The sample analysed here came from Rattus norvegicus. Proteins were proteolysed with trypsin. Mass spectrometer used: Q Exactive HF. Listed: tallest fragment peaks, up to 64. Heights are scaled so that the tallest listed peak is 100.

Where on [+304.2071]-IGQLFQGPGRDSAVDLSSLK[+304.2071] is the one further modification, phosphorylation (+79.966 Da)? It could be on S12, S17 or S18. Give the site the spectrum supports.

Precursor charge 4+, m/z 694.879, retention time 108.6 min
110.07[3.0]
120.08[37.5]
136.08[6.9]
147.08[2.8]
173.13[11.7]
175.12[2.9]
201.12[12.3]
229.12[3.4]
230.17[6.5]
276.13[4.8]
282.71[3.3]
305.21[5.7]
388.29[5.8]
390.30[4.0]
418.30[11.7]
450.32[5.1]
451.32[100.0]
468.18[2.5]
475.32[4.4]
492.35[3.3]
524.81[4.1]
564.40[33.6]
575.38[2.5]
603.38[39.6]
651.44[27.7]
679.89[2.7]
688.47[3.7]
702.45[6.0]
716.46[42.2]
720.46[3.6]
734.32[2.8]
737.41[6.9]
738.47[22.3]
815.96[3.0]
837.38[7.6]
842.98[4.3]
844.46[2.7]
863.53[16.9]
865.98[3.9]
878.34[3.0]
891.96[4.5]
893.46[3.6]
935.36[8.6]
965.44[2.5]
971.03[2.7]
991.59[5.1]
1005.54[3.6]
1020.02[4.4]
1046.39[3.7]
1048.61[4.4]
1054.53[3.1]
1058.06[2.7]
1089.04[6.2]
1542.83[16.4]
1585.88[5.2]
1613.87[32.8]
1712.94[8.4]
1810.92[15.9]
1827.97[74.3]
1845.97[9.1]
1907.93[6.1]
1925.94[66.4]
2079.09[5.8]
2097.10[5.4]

What is seen for y4 at 738.47, b14 at 1810.92 and b15 at 1925.94 fits S12 and does not fit S17. Placement on S12 fits y3 at 651.44, y4 at 738.47 and b15 at 1925.94; placement on S18 does not. Result: site S12, [+304.2071]-IGQLFQGPGRDS[+79.9663]AVDLSSLK[+304.2071].

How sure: firm
Fragment matches:
120.08	imm(F)
173.13	internal LS-28
201.12	internal LS
229.12	internal DL
276.13	internal FQ
282.71	y2^2+
305.21	cleaved tag
390.30	a1
418.30	b1
451.32	y1
475.32	b2
524.81	y7-17^2+
564.40	y2
575.38	a3
603.38	b3
651.44	y3
679.89	b10^2+
688.47	a4
716.46	b4
720.46	y4-18
737.41	b11^2+
738.47	y4
815.96	y13-98^2+
844.46	y14-98^2+
863.53	b5
893.46	y14^2+
971.03	b16-98^2+
991.59	b6
1020.02	b16^2+
1048.61	b7
1054.53	b17-18^2+
1058.06	b18-98^2+
1542.83	b12-98
1613.87	b13-98
1712.94	b14-98
1810.92	b14
1827.97	b15-98
1907.93	b15-18
1925.94	b15